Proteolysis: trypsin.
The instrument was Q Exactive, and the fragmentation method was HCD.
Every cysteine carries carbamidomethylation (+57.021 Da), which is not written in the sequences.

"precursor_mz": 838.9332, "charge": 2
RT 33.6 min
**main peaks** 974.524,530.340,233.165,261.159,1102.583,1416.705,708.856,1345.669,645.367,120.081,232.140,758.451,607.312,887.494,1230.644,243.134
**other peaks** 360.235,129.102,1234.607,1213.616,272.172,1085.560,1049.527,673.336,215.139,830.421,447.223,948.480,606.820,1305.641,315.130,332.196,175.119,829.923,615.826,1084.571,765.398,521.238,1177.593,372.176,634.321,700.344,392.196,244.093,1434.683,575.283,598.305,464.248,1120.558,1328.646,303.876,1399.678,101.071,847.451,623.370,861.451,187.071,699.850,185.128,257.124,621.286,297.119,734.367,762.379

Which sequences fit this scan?
FLADQQSEIDGLKGR
Match probability: 0.99
Runners-up: none

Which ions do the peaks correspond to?
101.071 [immonium Q] | 120.081 [immonium F] | 175.119 [y1] | 185.128 [internal LA] | 187.071 [internal AD] | 232.140 [y2] | 233.165 [a2] | 244.093 [internal DQ] | 257.124 [internal QQ] | 261.159 [b2] | 315.130 [internal ADQ] | 332.196 [b3] | 360.235 [y3] | 447.223 [b4] | 530.340 [y5] | 575.283 [b5] | 606.820 [y11-H2O²⁺] | 607.312 [y11-NH3²⁺] | 615.826 [y11²⁺] | 645.367 [y6] | 673.336 [y12²⁺] | 699.850 [y13-H2O²⁺] | 700.344 [y13-NH3²⁺] | 708.856 [y13²⁺] | 758.451 [y7] | 765.398 [y14²⁺] | 829.923 [precursor-H2O²⁺] | 830.421 [precursor-NH3²⁺] | 887.494 [y8] | 974.524 [y9] | 1084.571 [y10-H2O] | 1085.560 [y10-NH3] | 1102.583 [y10] | 1213.616 [y11-NH3] | 1230.644 [y11] | 1328.646 [y12-NH3] | 1345.669 [y12] | 1399.678 [y13-NH3] | 1416.705 [y13]
Another precursor seems to contribute: LEEAGGATSVQIEMNK (2+, m/z 838.91): 243.134 [b2] | 372.176 [b3] | 392.196 [y3] | 521.238 [y4] | 634.321 [y5] | 762.379 [y6] | 861.451 [y7] | 948.480 [y8] | 1049.527 [y9] | 1120.558 [y10] | 1177.593 [y11] | 1234.607 [y12] | 1305.641 [y13] | 1434.683 [y14]